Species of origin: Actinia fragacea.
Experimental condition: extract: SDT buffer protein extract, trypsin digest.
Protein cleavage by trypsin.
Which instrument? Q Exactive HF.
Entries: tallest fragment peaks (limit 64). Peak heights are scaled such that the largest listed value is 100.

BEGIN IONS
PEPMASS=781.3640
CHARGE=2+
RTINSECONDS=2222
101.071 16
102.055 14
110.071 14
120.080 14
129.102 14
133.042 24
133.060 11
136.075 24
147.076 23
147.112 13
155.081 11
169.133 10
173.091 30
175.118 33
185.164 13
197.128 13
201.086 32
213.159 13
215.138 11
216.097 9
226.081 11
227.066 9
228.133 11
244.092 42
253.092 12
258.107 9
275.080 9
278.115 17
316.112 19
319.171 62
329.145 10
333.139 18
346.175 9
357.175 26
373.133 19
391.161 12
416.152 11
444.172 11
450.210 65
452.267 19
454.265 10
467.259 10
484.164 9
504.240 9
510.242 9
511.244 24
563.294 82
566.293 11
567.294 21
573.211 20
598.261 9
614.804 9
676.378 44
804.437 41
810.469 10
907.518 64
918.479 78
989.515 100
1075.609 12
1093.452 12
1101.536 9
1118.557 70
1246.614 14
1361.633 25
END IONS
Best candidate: AEDQEANQILMGSR
P(correct): 99%
Modified residues: none | Formula: C62H104N20O25S | Monoisotopic mass: 1560.7202 Da | Precursor error: -4.3 ppm | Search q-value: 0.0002 | Source protein: Universal stress protein A-like protein (LOC116304095, A0A6P8ITR2) | Measured neutral mass: 1560.713 Da | Residues the ladder does not order: A1-E2, G12-S13
Marked peaks: 175.118 = y_1, 319.171 = y_3, 450.210 = y_4, 563.294 = y_5, 676.378 = y_6, 804.437 = y_7, 918.479 = y_8, 989.515 = y_9, 1118.557 = y_10, 1246.614 = y_11, 1361.633 = y_12, 201.086 = b_2, 316.112 = b_3, 444.172 = b_4, 573.211 = b_5, 1101.536 = y_10-NH3, 614.804 = y_11-H2O^2+, 173.091 = a_2, 216.097 = int DQ-CO, 244.092 = int DQ, 258.107 = int QE, 329.145 = int QEA, 373.133 = int EDQ, 101.071 = Imm-Q, 102.055 = Imm-E